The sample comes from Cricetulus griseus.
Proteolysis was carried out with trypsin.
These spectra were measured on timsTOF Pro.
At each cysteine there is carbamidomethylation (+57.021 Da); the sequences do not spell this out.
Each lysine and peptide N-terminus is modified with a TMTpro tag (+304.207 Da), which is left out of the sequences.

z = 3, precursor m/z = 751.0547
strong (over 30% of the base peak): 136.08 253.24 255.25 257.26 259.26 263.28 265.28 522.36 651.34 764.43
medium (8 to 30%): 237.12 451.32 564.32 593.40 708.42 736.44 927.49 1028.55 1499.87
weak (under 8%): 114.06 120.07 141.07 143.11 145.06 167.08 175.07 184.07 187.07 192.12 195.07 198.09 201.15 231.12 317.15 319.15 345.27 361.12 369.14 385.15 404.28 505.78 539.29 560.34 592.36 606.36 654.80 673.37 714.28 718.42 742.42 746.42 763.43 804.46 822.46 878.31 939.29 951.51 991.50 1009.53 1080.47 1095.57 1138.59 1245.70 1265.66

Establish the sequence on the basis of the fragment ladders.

The precursor's neutral mass is 2250.142 Da, given m/z 751.0547 and charge 3+.

y-ion ladder, read starting at the C-terminus, from H2O plus a proton (19.018):
y1 451.32: +432.30 = K(+304.21)
y2 522.36: +71.04 = A
y3 593.40: +71.04 = A
y4 708.42: +115.02 = D
y5 822.46: +114.04 = N
y6 951.51: +129.05 = E
y8 1095.57: +144.06 = a gap, perhaps G + S
From the final y ion to the whole peptide (MH+): 1155.58 = unidentified residues

b series (read from the N-terminus; start 1.007, a proton):
b1 404.28: +403.27 = V with the terminal +304.21
b2 564.32: +160.04 = C(+57.02)
b3 651.34: +87.02 = S
b4 764.43: +113.09 = L/I
b5 927.49: +163.06 = Y
b6 1028.55: +101.06 = T

The complement of y 1095.57 lies 128.04 from b 1028.55: Q

Putting the steps together: VCSLYTQ[144.06 Da]ENDAAK. This is not a full sequence. Leu and Ile weigh the same, so both are written L.

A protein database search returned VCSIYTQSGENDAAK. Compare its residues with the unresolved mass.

Gap 144.06 -> SG (144.053)
Total: 2250.145 Da calculated, 2250.142 Da from the precursor.

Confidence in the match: high, 99%
Fragment matches: 451.32 y(1); 522.36 y(2); 593.40 y(3); 708.42 y(4); 822.46 y(5); 951.51 y(6); 1095.57 y(8); 404.28 b(1); 564.32 b(2); 651.34 b(3); 764.43 b(4); 927.49 b(5); 1028.55 b(6); 804.46 y(5)-H2O; 991.50 y(7)-NH3; 746.42 b(4)-H2O; 1138.59 b(7)-H2O; 736.44 a(4); 136.08 Y immonium